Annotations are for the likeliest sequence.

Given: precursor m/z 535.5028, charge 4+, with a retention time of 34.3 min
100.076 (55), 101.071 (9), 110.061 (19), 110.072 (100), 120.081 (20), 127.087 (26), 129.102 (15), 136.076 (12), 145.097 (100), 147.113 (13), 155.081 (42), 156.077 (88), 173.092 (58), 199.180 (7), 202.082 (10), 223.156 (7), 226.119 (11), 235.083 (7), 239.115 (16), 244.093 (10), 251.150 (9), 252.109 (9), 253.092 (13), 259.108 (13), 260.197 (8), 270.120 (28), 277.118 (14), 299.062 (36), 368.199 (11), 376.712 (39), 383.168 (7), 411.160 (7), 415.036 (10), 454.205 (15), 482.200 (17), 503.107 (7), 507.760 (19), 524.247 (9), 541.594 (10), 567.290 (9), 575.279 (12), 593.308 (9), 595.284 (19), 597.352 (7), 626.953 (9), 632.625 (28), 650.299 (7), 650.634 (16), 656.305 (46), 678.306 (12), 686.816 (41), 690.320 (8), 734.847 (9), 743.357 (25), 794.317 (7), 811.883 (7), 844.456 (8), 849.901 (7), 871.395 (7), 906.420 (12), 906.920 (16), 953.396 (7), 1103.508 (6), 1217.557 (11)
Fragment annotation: [(145.097, "a2"), (110.072, "H immonium"), (156.077, "y1"), (173.092, "b2"), (656.305, "y18+++"), (155.081, "b2-H2O"), (686.816, "y12++"), (376.712, "y6++"), (632.625, "y17+++"), (270.120, "y2"), (743.357, "y13++"), (120.081, "F immonium"), (507.760, "y8++"), (239.115, "internal-TH"), (253.092, "y2-NH3"), (678.306, "y12-NH3++"), (575.279, "y15+++"), (226.119, "b3-H2O"), (368.199, "y6-NH3++"), (244.093, "internal-AGD"), (541.594, "y14+++"), (734.847, "y13-NH3++"), (252.109, "y2-H2O"), (251.150, "internal-HL"), (811.883, "y14++"), (411.160, "internal-GDTH"), (223.156, "internal-HL-CO")]
ID: ATAGDTHLGGEDFDNRLVNH [99%]
Calculated mass: 2137.9777 Da | Precursor error: +2.0 ppm | Matched intensity: 62% | Precursor neutral mass: 2137.982 Da | Stretches of unproven order: A1-T2, G4-D5, G9-D12, F13-D14, N15-V18

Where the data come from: Organism: Homo sapiens. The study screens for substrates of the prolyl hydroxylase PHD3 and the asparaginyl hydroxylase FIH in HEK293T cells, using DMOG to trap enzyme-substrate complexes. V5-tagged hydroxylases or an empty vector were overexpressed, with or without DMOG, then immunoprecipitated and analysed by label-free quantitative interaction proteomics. Sample details: strain: HEK293T; medium: DMEM with 10% fetal calf serum and 2 mM glutamine; method: Q Exactive, HCD, label-free. Fragment ions were generated by HCD.